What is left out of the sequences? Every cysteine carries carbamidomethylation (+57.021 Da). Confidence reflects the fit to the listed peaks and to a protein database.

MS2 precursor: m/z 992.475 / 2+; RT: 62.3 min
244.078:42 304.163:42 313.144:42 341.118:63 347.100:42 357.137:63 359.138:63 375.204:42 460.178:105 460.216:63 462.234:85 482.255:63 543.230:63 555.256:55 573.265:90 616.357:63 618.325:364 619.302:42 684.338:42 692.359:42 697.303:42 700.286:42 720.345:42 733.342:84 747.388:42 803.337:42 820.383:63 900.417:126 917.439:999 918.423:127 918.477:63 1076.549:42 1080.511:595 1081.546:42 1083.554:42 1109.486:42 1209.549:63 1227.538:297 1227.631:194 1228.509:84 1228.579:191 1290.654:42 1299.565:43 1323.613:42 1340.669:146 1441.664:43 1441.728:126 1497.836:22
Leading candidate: AIPTCTLFYPSDGVSAER, almost certain
Formula: C87H134N22O29S | Calculated monoisotopic mass: 1982.9408 Da | Intensity explained: 56% | Cleavages seen: 11 of 17 | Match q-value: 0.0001 | Protein: transketolase (LOC110531297, A0A8K9UFN5) | Position in protein: 480-497 | Measured neutral mass: 1982.935 Da
Peak assignments: y2 = 304.163 | int(PTC) = 359.138 | y3 = 375.204 | y4 = 462.234 | y6 = 618.325 | int(PTCTLF) = 720.345 | y7 = 733.342 | y8-NH3 = 803.337 | y8 = 820.383 | y16²⁺ = 900.417 | y9 = 917.439 | y10 = 1080.511 | y11-H2O = 1209.549 | y12-NH3 = 1323.613 | y12 = 1340.669 | y13 = 1441.728

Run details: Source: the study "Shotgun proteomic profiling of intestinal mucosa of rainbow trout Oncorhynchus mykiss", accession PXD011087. The sample was sourced from Oncorhynchus mykiss. Experimental condition: material: posterior intestinal mucosa; treatment: Yersinia ruckeri biotype 1 (CSF007-82) bath exposure; time: 3 days post exposure; extract: FASP tryptic digest. Cleavage enzyme: trypsin. For these measurements the instrument was TripleTOF 5600.